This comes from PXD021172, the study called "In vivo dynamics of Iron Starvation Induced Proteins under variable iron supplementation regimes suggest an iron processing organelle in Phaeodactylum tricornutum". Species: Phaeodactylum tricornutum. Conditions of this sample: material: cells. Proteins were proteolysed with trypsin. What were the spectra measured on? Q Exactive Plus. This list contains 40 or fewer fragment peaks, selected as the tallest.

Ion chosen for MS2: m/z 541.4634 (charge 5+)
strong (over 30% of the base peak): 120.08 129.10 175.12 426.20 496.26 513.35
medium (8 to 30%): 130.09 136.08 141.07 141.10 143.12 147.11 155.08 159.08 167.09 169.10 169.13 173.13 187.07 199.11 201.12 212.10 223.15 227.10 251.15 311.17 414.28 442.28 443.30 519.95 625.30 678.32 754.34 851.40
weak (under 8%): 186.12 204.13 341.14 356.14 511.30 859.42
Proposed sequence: SKKVPNEDGVGEDVETPAPEEPHSR
Match probability: 90%
PTMs: none
Chemical formula: C113H179N33O44
Calculated mass: 2702.2784 Da
Precursor error: +0.8 ppm
Bonds covered: 7 of 24
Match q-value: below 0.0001
Organism: Phaeodactylum tricornutum
Interpreted peaks: y1 175.12 | b2-NH3 199.11 | VPN internal 311.17 | PNE internal 341.14 | PEE internal 356.14 | y7(2+) 426.20 | b4 443.30 | y4 496.26 | y5 625.30 | b13(2+) 678.32 | y6 754.34 | y7 851.40